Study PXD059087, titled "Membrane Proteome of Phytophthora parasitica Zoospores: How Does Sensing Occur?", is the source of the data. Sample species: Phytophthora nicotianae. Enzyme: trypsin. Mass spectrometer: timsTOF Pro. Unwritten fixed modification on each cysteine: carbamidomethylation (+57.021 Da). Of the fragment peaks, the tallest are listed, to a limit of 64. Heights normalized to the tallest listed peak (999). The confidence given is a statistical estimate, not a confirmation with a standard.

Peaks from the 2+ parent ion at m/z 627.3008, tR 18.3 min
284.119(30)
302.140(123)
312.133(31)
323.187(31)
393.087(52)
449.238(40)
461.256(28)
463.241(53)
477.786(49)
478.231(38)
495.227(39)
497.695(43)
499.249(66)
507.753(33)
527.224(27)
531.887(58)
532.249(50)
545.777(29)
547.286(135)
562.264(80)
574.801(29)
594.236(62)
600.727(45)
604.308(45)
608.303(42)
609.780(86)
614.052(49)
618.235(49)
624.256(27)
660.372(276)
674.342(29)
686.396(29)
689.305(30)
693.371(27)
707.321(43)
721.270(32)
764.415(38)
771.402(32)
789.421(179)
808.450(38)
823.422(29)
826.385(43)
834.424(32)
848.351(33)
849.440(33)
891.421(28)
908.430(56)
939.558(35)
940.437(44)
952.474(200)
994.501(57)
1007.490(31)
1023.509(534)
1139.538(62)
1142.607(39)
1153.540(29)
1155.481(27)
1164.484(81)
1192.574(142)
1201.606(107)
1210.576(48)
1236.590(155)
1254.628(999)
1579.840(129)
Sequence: TEAYEISAVDR (99%)
Chemical formula: C53H84N14O21 | Calculated mass: 1252.5935 Da | Precursor mass error: -5.2 ppm | Explained intensity: 32% | Cleavages seen: 5 of 10 | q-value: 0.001 | Neutral mass: 1252.587 Da | Residues the ladder does not order: T1-E2, S7-R11
Peak labels: 1023.51: y9, 660.37: y6, 952.47: y8, 789.42: y7, 547.29: y5, 302.14: b3, 594.24: b5, 707.32: b6, 771.40: y7-H2O, 284.12: b3-H2O, 689.31: b6-H2O